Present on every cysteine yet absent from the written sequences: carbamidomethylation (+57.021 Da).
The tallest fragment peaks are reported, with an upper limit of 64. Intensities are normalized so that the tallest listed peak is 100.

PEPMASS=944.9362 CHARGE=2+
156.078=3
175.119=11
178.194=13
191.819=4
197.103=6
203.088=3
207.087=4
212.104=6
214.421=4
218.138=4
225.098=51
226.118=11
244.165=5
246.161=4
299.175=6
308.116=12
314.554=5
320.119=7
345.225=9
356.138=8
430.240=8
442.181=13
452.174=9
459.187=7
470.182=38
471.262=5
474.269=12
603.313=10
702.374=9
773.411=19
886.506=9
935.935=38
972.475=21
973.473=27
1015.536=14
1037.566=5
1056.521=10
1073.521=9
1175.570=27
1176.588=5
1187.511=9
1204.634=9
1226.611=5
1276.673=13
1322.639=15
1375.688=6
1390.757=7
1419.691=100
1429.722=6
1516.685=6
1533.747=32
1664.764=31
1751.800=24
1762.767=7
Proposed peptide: HSMNPFCEIAVEEAVR (very high)
PTMs: only the fixed ones; Theoretical neutral mass: 1887.8608 Da; Precursor error: -1.5 ppm; Explained intensity: 67%; Backbone bonds with an ion: 14 of 15; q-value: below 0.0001; Protein match: Electron transfer flavoprotein subunit beta (ETFB, P38117); Taxon: Homo sapiens; Neutral mass: 1887.858 Da
Explained peaks: 175.119: y_1, 197.103: a_2, 207.087: b_2-H2O, 212.104: NP internal, 225.098: b_2, 345.225: y_3, 356.138: b_3, 452.174: b_4-H2O, 470.182: b_4, 474.269: y_4, 603.313: y_5, 702.374: y_6, 773.411: y_7, 886.506: y_8, 935.935: precursor-H2O++, 1015.536: y_9, 1175.570: y_10, 1187.511: b_10, 1322.639: y_11, 1419.691: y_12, 1516.685: y_13-NH3, 1533.747: y_13, 1664.764: y_14, 1751.800: y_15

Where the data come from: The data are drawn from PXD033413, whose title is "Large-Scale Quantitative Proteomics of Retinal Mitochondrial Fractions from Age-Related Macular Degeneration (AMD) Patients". Derived from Homo sapiens. Sample details: material: retinal pigment epithelium, organelle-enriched fraction; clinical group: no AMD (Minnesota Grading System stage 1). Digestion was done with trypsin. Instrument of acquisition: Orbitrap Fusion Lumos.